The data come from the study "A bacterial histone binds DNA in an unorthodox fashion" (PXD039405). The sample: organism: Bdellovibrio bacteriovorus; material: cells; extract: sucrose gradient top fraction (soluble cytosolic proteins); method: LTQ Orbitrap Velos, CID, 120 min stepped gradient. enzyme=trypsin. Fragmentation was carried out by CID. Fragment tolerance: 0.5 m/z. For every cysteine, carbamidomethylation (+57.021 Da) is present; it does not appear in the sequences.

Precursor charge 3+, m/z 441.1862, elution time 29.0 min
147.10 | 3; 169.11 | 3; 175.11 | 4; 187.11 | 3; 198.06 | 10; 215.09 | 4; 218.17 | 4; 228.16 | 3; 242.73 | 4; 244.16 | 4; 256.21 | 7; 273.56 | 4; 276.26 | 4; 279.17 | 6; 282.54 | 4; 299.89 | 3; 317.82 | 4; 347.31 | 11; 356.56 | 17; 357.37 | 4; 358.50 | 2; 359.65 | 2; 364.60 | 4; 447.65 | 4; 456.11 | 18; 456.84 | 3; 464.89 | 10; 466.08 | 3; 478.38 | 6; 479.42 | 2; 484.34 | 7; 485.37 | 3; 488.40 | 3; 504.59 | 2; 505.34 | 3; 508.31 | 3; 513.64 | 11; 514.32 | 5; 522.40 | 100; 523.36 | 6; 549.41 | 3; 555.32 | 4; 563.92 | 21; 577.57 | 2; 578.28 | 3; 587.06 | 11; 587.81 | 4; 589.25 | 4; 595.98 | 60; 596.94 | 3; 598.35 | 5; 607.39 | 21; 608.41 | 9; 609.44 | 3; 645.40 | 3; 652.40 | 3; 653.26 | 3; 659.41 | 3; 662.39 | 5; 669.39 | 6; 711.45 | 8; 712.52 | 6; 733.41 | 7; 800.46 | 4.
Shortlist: {"M[Oxidation]MDQMANHATR": "low", "MM[Oxidation]DQMANHATR": "low"}
The doubt is over which residue is modified.
Measured neutral mass: 1320.537 Da
Interpreted peaks, taking the likeliest candidate: y_9++ at 522.40, y_8-H2O++ or y_8-NH3++ at 456.11, y_9-H2O++ or y_9-NH3++ at 513.64, y_3 at 347.31, y_8++ at 464.89, y_4 at 484.34, b_2 at 279.17, y_6 at 669.39, y_5 at 598.35, y_1 at 175.11, y_7 at 800.46, y_10++ at 587.81, y_2 at 276.26, y_4 isotope at 485.37, b_5 at 653.26